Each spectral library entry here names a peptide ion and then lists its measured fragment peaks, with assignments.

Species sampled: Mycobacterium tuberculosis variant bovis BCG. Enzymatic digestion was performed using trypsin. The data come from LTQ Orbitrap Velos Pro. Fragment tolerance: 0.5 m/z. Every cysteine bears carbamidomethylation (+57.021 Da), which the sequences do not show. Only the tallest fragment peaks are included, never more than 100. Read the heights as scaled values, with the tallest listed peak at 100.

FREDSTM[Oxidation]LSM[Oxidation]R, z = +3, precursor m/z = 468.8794
```text
261.5 = 5.6
303.2 = 4.0
322.2 = 4.1 [y2]
326.1 = 4.2
327.0 = 1.7
335.3 = 38.7 [y5^2]
336.4 = 1.8
345.5 = 2.7
346.3 = 2.5
347.3 = 1.7
350.8 = 6.3
354.5 = 2.9
355.3 = 1.7
359.8 = 12.6 [b6-18^2]
366.0 = 2.3
368.8 = 6.0
374.5 = 2.6
375.4 = 3.9
383.9 = 4.7
385.7 = 5.8
386.3 = 1.8
388.0 = 2.1
398.2 = 3.6
401.3 = 3.8
405.3 = 3.1 [a3]
406.4 = 1.7
409.2 = 49.1 [y3]
410.3 = 11.5 [y3+i]
411.4 = 4.5
415.3 = 3.1
416.3 = 1.9
419.3 = 1.6
420.2 = 3.1
424.3 = 29.3
425.4 = 3.3
429.2 = 3.3 [y7^2]
433.0 = 65.7
433.7 = 18.9
436.0 = 3.4
438.0 = 2.2
439.1 = 2.3
440.4 = 2.4
442.0 = 49.1 [b7^2]
442.7 = 10.5
444.0 = 1.6
446.1 = 2.8
447.6 = 45.6
448.5 = 4.6
450.6 = 10.7
451.3 = 16.9
452.2 = 3.4
453.3 = 7.0
454.4 = 2.4
455.3 = 1.9
457.0 = 100.0
457.9 = 8.9
459.0 = 24.0
459.9 = 15.7
480.6 = 6.6
481.3 = 3.1
484.7 = 4.1
485.4 = 2.0
487.1 = 1.6
489.9 = 13.7 [b8-18^2]
498.8 = 23.6 [b8^2]
504.4 = 3.7
505.2 = 1.6
522.3 = 71.0 [y4]
523.3 = 10.3 [y4+i]
525.3 = 2.5
533.3 = 3.1
534.1 = 1.8
542.2 = 3.5
542.9 = 2.8
544.1 = 1.6
547.4 = 1.8
548.3 = 3.7 [b4]
551.4 = 2.2
552.3 = 1.7
601.8 = 3.0
616.3 = 2.0
617.4 = 2.3
635.3 = 5.9 [b5]
636.4 = 1.7 [b5+i]
651.4 = 2.3
665.4 = 3.6
666.3 = 2.5
669.3 = 20.2 [y5]
670.3 = 5.1 [y5+i]
718.3 = 6.5
719.4 = 1.8
735.4 = 3.9
736.4 = 24.1 [b6]
737.3 = 6.4 [b6+i]
766.5 = 4.9
767.4 = 5.0
849.4 = 1.7
865.4 = 2.1
883.4 = 7.2 [b7]
884.5 = 2.3 [b7+i]
```
Est. probability: 99%

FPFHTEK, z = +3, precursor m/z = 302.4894
```text
103.1 = 1.6
120.1 = 33.5 [F immonium]
121.1 = 1.9
147.2 = 1.3
199.2 = 4.0
200.1 = 2.1
217.1 = 4.0 [a2]
227.2 = 3.9 [b2-18]
228.2 = 2.3
230.4 = 1.1
245.1 = 4.4 [b2]
247.4 = 1.4
251.3 = 1.1
253.5 = 3.6
257.4 = 1.0
265.2 = 4.4 [b4^2]
284.2 = 2.1
285.2 = 1.8
287.5 = 1.0
290.7 = 2.7
293.0 = 1.6
293.8 = 1.2
295.7 = 6.5
296.6 = 19.6 [precursor-18^3]
322.3 = 4.7
329.8 = 1.4
331.3 = 15.0 [y5^2]
338.6 = 22.0
339.3 = 9.2
370.8 = 30.0 [y6-18^2]
377.3 = 3.7 [y3]
379.8 = 100.0 [y6^2]
380.6 = 2.4
386.1 = 1.2
386.9 = 1.3
389.3 = 3.9
395.4 = 21.0
396.3 = 2.2
514.3 = 1.9
```
Est. probability: 98%

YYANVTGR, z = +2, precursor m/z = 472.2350
```text
136.0 = 1.9
147.1 = 1.7
157.1 = 2.0
158.1 = 3.1
175.1 = 14.3 [y1]
185.1 = 4.5
186.2 = 2.0
197.1 = 1.6
199.2 = 2.6
213.1 = 8.4
227.2 = 5.2
229.2 = 7.5
232.1 = 5.3 [y2]
242.1 = 5.1
246.2 = 2.4
258.1 = 1.9
260.2 = 21.5
271.2 = 1.8
276.2 = 3.2
281.1 = 2.0
286.5 = 3.0
288.1 = 1.5
298.2 = 3.4
299.1 = 54.4 [a2]
300.1 = 5.8
327.1 = 35.3 [b2]
328.1 = 2.5
333.2 = 21.8 [y3]
334.2 = 1.7
342.3 = 4.0
344.3 = 1.6
359.2 = 3.4
361.2 = 1.6
363.8 = 2.1
390.8 = 1.7
398.1 = 11.1 [b3]
399.1 = 2.8 [b3+i]
401.3 = 1.6
410.3 = 1.8
412.3 = 2.5
419.4 = 2.2
420.3 = 1.8
421.4 = 6.2
422.3 = 1.7
424.9 = 2.1
426.2 = 1.9
427.2 = 2.3
428.3 = 12.1
432.2 = 7.9 [y4]
436.2 = 2.8
437.3 = 13.2
438.3 = 5.1
439.4 = 1.9
441.6 = 1.6
444.2 = 1.7
445.5 = 1.6
449.5 = 3.6
450.4 = 5.4
451.5 = 2.8
453.4 = 4.8
454.3 = 23.9
455.3 = 48.7
456.5 = 7.1
457.3 = 3.1
458.9 = 1.5
459.7 = 3.1
460.6 = 1.8
462.6 = 8.1
463.5 = 18.0 [precursor-18^2]
464.4 = 2.0
491.6 = 1.6
494.9 = 3.4
512.2 = 4.6 [b4]
546.3 = 20.6 [y5]
547.3 = 2.6 [y5+i]
563.4 = 2.2
566.3 = 2.2
568.1 = 11.2
572.3 = 5.5
573.3 = 1.8
585.8 = 6.5
591.8 = 5.3
593.4 = 2.2
594.3 = 7.7 [b5-17]
595.3 = 1.7 [b5-17+i]
600.3 = 1.5
601.1 = 3.8
611.3 = 6.9 [b5]
612.4 = 2.0 [b5+i]
617.3 = 100.0 [y6]
618.4 = 18.2 [y6+i]
620.6 = 1.9
621.5 = 1.7
661.1 = 1.8
687.4 = 2.3
695.3 = 2.1 [b6-17]
767.5 = 2.3
780.4 = 4.8 [y7]
781.5 = 1.9 [y7+i]
841.4 = 2.2
```
Est. probability: 99%

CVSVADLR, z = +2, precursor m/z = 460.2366
```text
141.1 = 1.4
169.1 = 2.8
175.2 = 1.3 [y1]
187.1 = 2.0
215.1 = 4.0
232.1 = 34.9 [a2]
233.2 = 1.7
260.1 = 22.9 [b2]
261.2 = 1.3
288.2 = 35.7 [y2]
289.2 = 2.4
329.2 = 2.4 [b3-18]
330.4 = 1.5
347.2 = 6.9 [b3]
400.2 = 1.3
403.3 = 5.5 [y3]
408.0 = 1.2
411.2 = 1.9
425.3 = 1.2
427.5 = 1.5
428.2 = 11.5 [b4-18]
429.3 = 2.9 [b4-18+i]
437.9 = 1.3
442.1 = 3.8
442.9 = 2.3
446.2 = 2.8 [b4]
450.4 = 2.8
451.4 = 43.1 [precursor-18^2]
452.2 = 1.2
474.3 = 21.5 [y4]
475.4 = 3.2 [y4+i]
499.1 = 1.1
500.3 = 1.1
517.3 = 1.8
523.4 = 1.5
573.4 = 11.0 [y5]
574.4 = 2.0 [y5+i]
614.4 = 4.7
615.3 = 1.0
631.5 = 1.0
632.3 = 22.7 [b6]
633.3 = 3.8 [b6+i]
660.4 = 100.0 [y6]
661.4 = 20.8 [y6+i]
759.5 = 1.2
```
Est. probability: 99%

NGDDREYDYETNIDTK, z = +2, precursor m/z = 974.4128
```text
363.2 = 10.0 [y3]
476.3 = 4.3 [y4]
564.3 = 5.1
573.3 = 3.4 [y5-17]
590.4 = 9.5 [y5]
629.5 = 3.7
671.4 = 4.1
673.5 = 4.4 [y6-18]
674.4 = 6.5 [y6-17]
679.3 = 13.2
680.3 = 5.5
687.3 = 6.2 [b6]
691.5 = 27.1 [y6]
692.4 = 7.7 [y6+i]
719.5 = 3.3
728.4 = 9.4
736.5 = 5.0
737.4 = 3.3
765.3 = 6.8
774.2 = 39.4 [y12^2]
793.7 = 9.6
800.9 = 3.2
813.6 = 3.5
820.5 = 10.6 [y7]
821.6 = 3.1 [y7+i]
822.7 = 12.2 [y13-18^2]
823.5 = 3.8
831.6 = 100.0 [y13^2]
832.5 = 7.1
833.4 = 7.3 [b7-17]
838.7 = 3.0
842.3 = 3.2
850.3 = 13.0 [b7]
851.6 = 5.2
869.6 = 5.4
871.1 = 4.2
880.2 = 3.4
889.1 = 12.7 [y14^2]
892.7 = 3.9
893.4 = 4.1
902.0 = 3.1
909.5 = 4.0
917.4 = 3.1
922.7 = 23.5
930.0 = 5.0
943.2 = 3.3
944.1 = 5.2
947.6 = 5.9
948.4 = 34.6 [b8-17]
949.4 = 13.3 [b8-17+i]
952.4 = 4.1
953.2 = 6.9
956.7 = 23.1
957.4 = 19.8
958.0 = 11.6
965.4 = 77.3
966.4 = 16.5
983.5 = 26.4 [y8]
984.5 = 16.9 [y8+i]
1098.6 = 9.1 [y9]
1099.6 = 3.2 [y9+i]
1128.5 = 12.5 [b9]
1129.4 = 10.4 [b9+i]
1240.5 = 6.3 [b10-17]
1241.5 = 4.0 [b10-17+i]
1257.5 = 29.6 [b10]
1258.5 = 15.7 [b10+i]
1259.4 = 3.3
1261.7 = 6.4 [y10]
1262.7 = 3.6 [y10+i]
1299.6 = 6.1
1314.6 = 3.2
1340.6 = 7.1 [b11-18]
1341.5 = 3.7
1358.5 = 11.3 [b11]
1359.6 = 5.6 [b11+i]
1390.7 = 4.1 [y11]
1414.5 = 5.9
1415.6 = 6.5
1455.6 = 4.2 [b12-17]
1456.6 = 3.6 [b12-17+i]
1472.7 = 14.3 [b12]
1473.7 = 8.9 [b12+i]
1474.7 = 3.2
1557.7 = 4.6 [a13]
1558.6 = 6.2
1568.7 = 4.9 [b13-17]
1585.8 = 22.1 [b13]
1586.7 = 16.3 [b13+i]
1587.6 = 7.6
1683.8 = 19.4 [b14-17]
1684.8 = 15.0 [b14-17+i]
1685.8 = 4.0
1700.8 = 64.6 [b14]
1701.8 = 56.5 [b14+i]
1702.7 = 17.7
1784.9 = 4.4
1802.0 = 6.7
1802.9 = 5.1
1820.7 = 3.6
```
Est. probability: 99%

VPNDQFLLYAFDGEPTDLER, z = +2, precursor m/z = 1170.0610
```text
417.2 = 6.2 [y3]
455.2 = 3.8
532.3 = 2.9 [y4]
537.2 = 3.4 [b5-17]
601.2 = 3.1
602.2 = 7.2
665.4 = 2.4
681.3 = 2.6
683.4 = 3.0 [b6-18]
684.5 = 2.9
687.5 = 2.8
697.3 = 4.0
698.3 = 3.1
701.3 = 2.6 [b6]
715.3 = 7.0
730.3 = 63.9 [y6]
731.3 = 10.3 [y6+i]
779.3 = 2.7
796.4 = 3.7 [b7-18]
797.4 = 5.8 [b7-17]
810.7 = 3.5
811.5 = 7.6
813.4 = 3.0
814.5 = 4.3 [b7]
828.5 = 10.4
829.4 = 3.4
859.5 = 7.9 [y7]
894.4 = 2.8
899.5 = 7.4 [a8]
909.5 = 3.6 [b8-18]
910.4 = 9.9 [b8-17]
916.4 = 75.6 [y8]
917.4 = 24.5 [y8+i]
918.4 = 3.4
926.8 = 2.7
927.5 = 19.3 [b8]
928.6 = 4.1 [b8+i]
973.5 = 2.8
974.5 = 5.3
991.4 = 11.9
992.5 = 6.3
1031.4 = 37.3 [y9]
1032.4 = 13.7 [y9+i]
1033.4 = 2.9
1045.6 = 8.4
1046.6 = 4.0
1056.6 = 3.6
1062.6 = 11.3 [a9]
1063.6 = 3.7
1073.0 = 7.2
1073.6 = 8.6 [b9-17]
1074.5 = 5.3 [b9-17+i]
1090.0 = 3.2
1090.6 = 18.7 [b9]
1091.7 = 6.5 [b9+i]
1112.1 = 3.0
1120.7 = 18.9 [y19^2]
1121.6 = 2.7
1134.8 = 3.1
1138.1 = 5.4
1139.0 = 5.5
1144.6 = 8.6 [b10-17]
1147.3 = 3.1
1152.4 = 11.1
1178.6 = 12.4 [y10]
1179.6 = 8.1 [y10+i]
1231.6 = 3.0 [y11-18]
1249.5 = 81.5 [y11]
1250.6 = 52.4 [y11+i]
1251.7 = 7.2
1290.6 = 3.6 [b11-18]
1308.7 = 13.2 [b11]
1309.7 = 5.8 [b11+i]
1310.6 = 2.6
1389.9 = 2.5
1395.7 = 3.3
1412.7 = 100.0 [y12]
1413.6 = 58.1 [y12+i]
1414.7 = 12.3
1423.6 = 26.2 [b12]
1424.6 = 14.3 [b12+i]
1425.7 = 7.4
1511.0 = 4.0
1511.6 = 2.4
1525.7 = 42.8 [y13]
1526.7 = 30.6 [y13+i]
1527.7 = 10.1
1591.8 = 3.7 [b14-18]
1592.8 = 5.7 [b14-17]
1609.7 = 15.7 [b14]
1610.8 = 13.8 [b14+i]
1611.8 = 2.6
1638.8 = 18.8 [y14]
1639.8 = 20.4 [y14+i]
1640.8 = 3.1
1786.0 = 7.2 [y15]
1787.0 = 9.5 [y15+i]
1914.0 = 3.4 [y16]
1914.9 = 4.6 [y16+i]
1923.8 = 3.0
```
Est. probability: 99%